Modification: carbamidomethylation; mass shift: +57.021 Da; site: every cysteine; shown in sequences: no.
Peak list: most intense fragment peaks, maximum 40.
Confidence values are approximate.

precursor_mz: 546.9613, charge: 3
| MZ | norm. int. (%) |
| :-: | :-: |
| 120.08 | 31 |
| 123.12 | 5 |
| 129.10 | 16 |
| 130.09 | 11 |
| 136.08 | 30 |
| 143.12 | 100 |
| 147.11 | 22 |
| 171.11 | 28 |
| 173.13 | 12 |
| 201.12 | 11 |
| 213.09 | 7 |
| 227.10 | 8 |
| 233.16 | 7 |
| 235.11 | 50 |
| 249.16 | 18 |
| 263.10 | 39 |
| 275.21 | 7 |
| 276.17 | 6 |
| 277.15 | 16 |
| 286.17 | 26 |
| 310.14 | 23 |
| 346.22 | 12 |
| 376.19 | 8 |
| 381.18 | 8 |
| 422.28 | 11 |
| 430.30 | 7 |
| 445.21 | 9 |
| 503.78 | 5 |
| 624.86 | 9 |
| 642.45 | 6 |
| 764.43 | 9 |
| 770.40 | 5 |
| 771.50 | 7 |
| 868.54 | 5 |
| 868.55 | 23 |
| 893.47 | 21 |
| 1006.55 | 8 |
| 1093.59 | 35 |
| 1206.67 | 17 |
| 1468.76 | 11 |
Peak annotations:
120.08 → F immonium
129.10 → y_1-H2O
130.09 → y_1-NH3
143.12 → a_2
147.11 → y_1
171.11 → b_2
173.13 → LS-CO internal
201.12 → LS internal
235.11 → DF-CO internal
263.10 → DF internal
275.21 → y_2
276.17 → FK internal
376.19 → DFL internal
422.28 → y_3
503.78 → y_8(2+)
764.43 → y_6
893.47 → y_7
1006.55 → y_8
1093.59 → y_9
1206.67 → y_10
1468.76 → y_12
Interpretation: AVDFLSLENDIFKK 0.99
Elemental formula: C76H119N17O23 | Calculated mass: 1637.8665 Da | Precursor error: -2.7 ppm | Matched intensity: 67% | Source protein: Structural maintenance of chromosomes protein (smc4, E7FGC2) | Organism: Danio rerio | Observed mass: 1637.862 Da | Residues whose order the peaks leave open: A1-V2, D3-F4, N9-I11

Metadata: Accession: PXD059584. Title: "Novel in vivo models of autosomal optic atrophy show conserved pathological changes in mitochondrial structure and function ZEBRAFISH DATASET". The sample material stems from Danio rerio. Recorded for this sample: material: larval heads. Peptides were generated by digestion with trypsin. Spectrometer: Q Exactive. Multiply charged fragments may be listed at their singly charged m/z, since the data were charge-deconvoluted.